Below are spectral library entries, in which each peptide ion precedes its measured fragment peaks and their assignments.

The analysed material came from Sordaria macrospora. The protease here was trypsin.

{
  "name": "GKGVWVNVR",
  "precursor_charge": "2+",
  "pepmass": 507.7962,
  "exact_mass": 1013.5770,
  "peak_list": [[72.081, 2, "immonium V"], [84.081, 18, "immonium K-NH3"], [129.102, 85, "GV-CO internal"], [139.087, 2], [141.102, 8], [151.087, 2], [157.097, 1, "GV internal"], [168.113, 2, "b(2)-H2O"], [169.097, 9, "b(2)-NH3"], [175.119, 6, "y(1)"], [186.123, 35, "b(2)"], [198.581, 1], [208.107, 4], [214.118, 4, "VN internal"], [225.134, 6, "b(3)-H2O"], [226.120, 1, "b(3)-NH3"], [243.144, 6, "b(3)"], [257.161, 2, "y(2)-NH3"], [262.154, 1], [274.189, 2, "y(2)"], [285.191, 2, "KGV internal"], [286.155, 1, "VW internal"], [313.187, 9, "VNV internal"], [314.218, 15, "a(4)"], [317.176, 4], [325.188, 2, "b(4)-NH3"], [342.213, 8, "b(4)"], [343.175, 4, "GVW internal"], [371.206, 4, "b(7)(2+)"], [388.230, 8, "y(3)"], [479.284, 3, "y(8)(2+)"], [481.760, 2], [487.299, 18, "y(4)"], [499.264, 1, "VWVN internal"], [500.297, 1], [656.346, 3, "y(5)-NH3"], [673.378, 77, "y(5)"], [772.445, 16, "y(6)"], [829.468, 100, "y(7)"]]
}
P(correct): 99%

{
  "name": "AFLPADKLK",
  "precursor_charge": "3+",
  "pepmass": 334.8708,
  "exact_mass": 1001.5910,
  "peak_list": [[70.064, 48, "immonium P"], [75.588, 2], [84.082, 8, "immonium K-NH3"], [86.097, 60, "immonium L/I"], [86.782, 1], [91.005, 2], [91.056, 2], [110.072, 5], [111.995, 2], [120.081, 100, "immonium F"], [126.455, 2], [126.465, 3], [129.102, 18, "y(1)-H2O"], [130.086, 3, "y(1)-NH3"], [134.079, 2], [141.102, 6, "PA-CO internal"], [147.113, 6, "y(1)"], [169.097, 3, "PA internal"], [175.119, 10], [183.149, 5, "LP-CO internal"], [191.118, 57, "a(2)"], [198.125, 4], [210.122, 2], [211.145, 2, "LP internal"], [219.114, 14, "b(2)"], [221.973, 2], [233.165, 35, "FL-CO internal"], [241.097, 2], [244.130, 3, "DK internal"], [260.196, 6, "y(2)"], [261.158, 5, "FL internal"], [284.124, 9, "PAD internal"], [301.833, 3], [315.167, 2, "ADK internal"], [322.184, 3], [327.203, 9, "y(6)-H2O(2+)"], [388.291, 9, "y(3)"], [392.746, 3, "y(7)(2+)"], [400.126, 8], [410.238, 2], [412.220, 16, "PADK internal"], [419.239, 20], [428.251, 8, "ADKL internal"], [490.271, 3], [503.318, 12, "y(4)"], [507.291, 10], [513.212, 2], [525.304, 17, "PADKL internal"], [574.355, 31, "y(5)"], [671.409, 53, "y(6)"], [1024.549, 3]]
}
P(correct): 99%

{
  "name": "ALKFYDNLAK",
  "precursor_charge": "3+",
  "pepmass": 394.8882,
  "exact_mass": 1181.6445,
  "peak_list": [[84.045, 4], [84.081, 52, "immonium K-NH3"], [86.097, 98, "immonium L/I"], [87.056, 6, "immonium N"], [88.040, 5, "immonium D"], [110.071, 15], [120.081, 29, "immonium F"], [129.102, 80, "y(1)-H2O"], [130.086, 14, "y(1)-NH3"], [136.075, 16, "immonium Y"], [145.097, 4], [147.113, 26, "y(1)"], [157.133, 100, "a(2)"], [159.091, 5], [170.059, 5], [175.119, 11], [183.112, 5], [185.128, 25, "b(2)"], [196.144, 5], [197.128, 12], [200.139, 18, "y(2)-H2O"], [218.149, 18, "y(2)"], [228.135, 5, "NL internal"], [231.148, 6], [242.186, 5, "LK internal"], [245.096, 5], [246.628, 4], [260.197, 9], [280.139, 5], [280.650, 5], [298.184, 6], [331.235, 7, "y(3)"], [389.250, 4], [407.217, 6], [411.235, 6], [423.235, 6], [428.249, 9, "y(4)-NH3"], [442.279, 7, "b(4)-H2O"], [444.223, 7], [445.276, 9, "y(4)"], [456.317, 10], [460.291, 5, "b(4)"], [490.277, 12], [492.245, 9], [499.768, 5, "y(8)(2+)"], [539.348, 5], [540.358, 11], [548.317, 15], [554.260, 5, "KFYD internal"], [560.299, 16, "y(5)"], [577.308, 13], [591.291, 6], [603.352, 16], [604.355, 38], [676.380, 11], [687.317, 6], [706.336, 5, "y(6)-NH3"], [723.364, 13, "y(6)"], [852.412, 5], [853.404, 10, "y(7)-NH3"], [870.435, 29, "y(7)"], [913.627, 21], [915.489, 5], [981.502, 10, "y(8)-NH3"]]
}
P(correct): 99%

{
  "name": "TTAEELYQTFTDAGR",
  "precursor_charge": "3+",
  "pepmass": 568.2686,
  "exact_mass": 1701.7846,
  "peak_list": [[120.077, 42], [129.066, 4, "AG internal"], [129.102, 8], [130.086, 27], [136.075, 100, "immonium Y"], [145.097, 4, "TA-CO internal"], [157.097, 13], [159.077, 4], [173.092, 12, "TA internal"], [173.128, 4], [175.106, 25, "a(2)"], [181.097, 6], [185.092, 20, "b(2)-H2O"], [197.128, 4], [201.087, 22, "AE internal"], [201.122, 16], [203.102, 21, "b(2)"], [211.143, 4], [212.103, 8], [215.138, 6, "EL-CO internal"], [221.127, 15], [229.118, 14], [243.134, 4, "EL internal"], [249.160, 4], [256.128, 12, "b(3)-H2O"], [259.093, 5, "EE internal"], [292.129, 11, "YQ internal"], [303.177, 69, "y(3)"], [330.129, 24, "AEE internal"], [358.157, 4], [364.151, 3, "FTD internal"], [372.176, 8, "EEL internal"], [375.179, 4, "y(7)-H2O(2+)"], [418.203, 30, "y(4)"], [443.209, 11, "AEEL internal"], [496.203, 4], [514.215, 4, "b(5)-H2O"], [519.251, 83, "y(5)"], [524.306, 4], [532.227, 14, "b(5)"], [609.283, 10], [617.310, 10, "a(6)"], [627.296, 17, "b(6)-H2O"], [645.305, 18, "b(6)"], [648.305, 7, "y(6)-H2O"], [665.386, 8], [666.316, 57, "y(6)"], [737.316, 6], [749.354, 5, "y(7)-H2O"], [750.356, 10], [767.367, 67, "y(7)"], [790.366, 4, "b(7)-H2O"], [802.388, 4], [808.352, 4], [860.379, 20], [865.362, 4], [866.379, 7], [877.418, 18, "y(8)-H2O"], [878.411, 26, "y(8)-NH3"], [895.419, 17, "y(8)"], [907.503, 16], [1022.526, 27], [1040.474, 21, "y(9)-H2O"], [1245.573, 6]]
}
P(correct): 99%

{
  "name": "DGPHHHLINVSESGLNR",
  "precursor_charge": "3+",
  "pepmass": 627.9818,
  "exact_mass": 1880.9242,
  "peak_list": [[136.075, 2], [175.119, 8, "y(1)"], [186.124, 6, "NV-CO internal"], [199.181, 2], [214.119, 4, "NV internal"], [223.155, 12, "HL-CO internal"], [228.134, 5, "IN internal"], [251.150, 11, "HL internal"], [272.135, 4, "y(2)-NH3"], [292.145, 3], [340.676, 2], [379.173, 2, "a(4)"], [384.192, 3], [397.218, 3], [398.189, 4], [407.168, 3, "b(4)"], [440.733, 4], [453.737, 10], [459.269, 11, "y(4)"], [484.259, 3], [497.257, 2], [497.756, 4], [502.741, 5, "b(9)-NH3(2+)"], [503.258, 3], [503.774, 3], [511.753, 16], [516.231, 4, "a(5)"], [538.277, 4], [544.227, 10, "b(5)"], [546.299, 38, "y(5)"], [549.245, 4], [561.289, 4], [566.256, 4], [595.296, 3, "b(11)-H2O(2+)"], [595.793, 4, "b(11)-NH3(2+)"], [622.640, 4], [651.341, 7], [653.291, 14, "a(6)"], [657.325, 4, "y(6)-H2O"], [664.269, 2], [675.344, 31, "y(6)"], [679.337, 9], [681.285, 57, "b(6)"], [744.358, 7, "y(7)-H2O"], [762.374, 100, "y(7)"], [766.365, 34], [794.368, 58, "b(7)"], [843.432, 2, "y(8)-H2O"], [861.441, 27, "y(8)"], [879.455, 11, "a(8)"], [890.429, 3], [892.410, 4], [907.459, 29, "b(8)"], [958.476, 7], [959.454, 3], [975.486, 56, "y(9)"], [986.450, 6], [1004.483, 7], [1005.492, 26], [1021.496, 52, "b(9)"], [1088.565, 16, "y(10)"], [1099.528, 7], [1118.571, 7], [1120.567, 8, "b(10)"]]
}
P(correct): 99%